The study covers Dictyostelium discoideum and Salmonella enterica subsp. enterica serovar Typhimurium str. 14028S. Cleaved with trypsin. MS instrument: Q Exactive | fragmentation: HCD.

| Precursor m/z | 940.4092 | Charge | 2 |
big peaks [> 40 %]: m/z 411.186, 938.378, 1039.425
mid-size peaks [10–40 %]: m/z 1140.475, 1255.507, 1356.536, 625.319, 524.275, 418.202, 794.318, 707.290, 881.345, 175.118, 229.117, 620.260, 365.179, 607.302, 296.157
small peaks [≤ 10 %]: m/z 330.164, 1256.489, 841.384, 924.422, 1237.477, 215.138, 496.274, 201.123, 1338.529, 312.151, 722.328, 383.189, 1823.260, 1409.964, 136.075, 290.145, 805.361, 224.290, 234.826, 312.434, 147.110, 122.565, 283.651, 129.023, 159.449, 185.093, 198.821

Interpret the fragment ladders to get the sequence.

Precursor: m/z 940.4092; charge: 2+; neutral mass: 1878.804 Da.

y series, C-terminal residue first, counted from water plus a proton (19.018):
y1 175.118: +156.100 = R
y2 290.145: +115.027 = D
y3 418.202: +128.057 = Q
y5 620.260: +202.058 = a gap that could be A + M, or D + S
y6 707.290: +87.030 = S
y7 794.318: +87.028 = S
y8 881.345: +87.027 = S
y9 938.378: +57.033 = G
y10 1039.425: +101.047 = T
y11 1140.475: +101.050 = T
y12 1255.507: +115.032 = D
y13 1356.536: +101.029 = T
From the end of the y ladder to the whole peptide (MH+): 523.28 = an unread stretch

b series, N-terminal residue first, counted from a proton (1.007):
b(n) 296.157: +295.150 = an unread stretch
b(n) 411.186: +115.029 = D
b(n) 524.275: +113.089 = L/I
b(n) 625.319: +101.044 = T
b(n) 841.384: +216.065 = a gap that could be D + T, or E + S

So far the sequence reads (295.150 Da)DLTDTTGSSS(202.058 Da)QDR, with masses in place of the unread parts. Each L may be isoleucine.

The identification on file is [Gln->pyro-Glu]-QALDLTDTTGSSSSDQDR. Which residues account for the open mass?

[Gln->pyro-Glu]-QAL accounts for the 295.150 gap (calc. 295.153).
SD accounts for the 202.058 gap (calc. 202.059).
Its calculated mass is 1878.808 Da, and the precursor gives 1878.804.

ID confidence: firm
Peak labels: b4 at 411.186; y9 at 938.378; y10 at 1039.425; y11 at 1140.475; y12 at 1255.507; y13 at 1356.536; b6 at 625.319; b5 at 524.275; y3 at 418.202; y7 at 794.318; y6 at 707.290; y8 at 881.345; y1 at 175.118; internal LD at 229.117; y5 at 620.260; b6-H2O at 607.302; b3 at 296.157; internal DLT at 330.164; b8 at 841.384; b9-H2O at 924.422; y12-H2O at 1237.477; internal LT at 215.138; a5 at 496.274; internal LD-CO at 201.123; y13-H2O at 1338.529; internal DLT-H2O at 312.151; b7-H2O at 722.328; a4 at 383.189; y2 at 290.145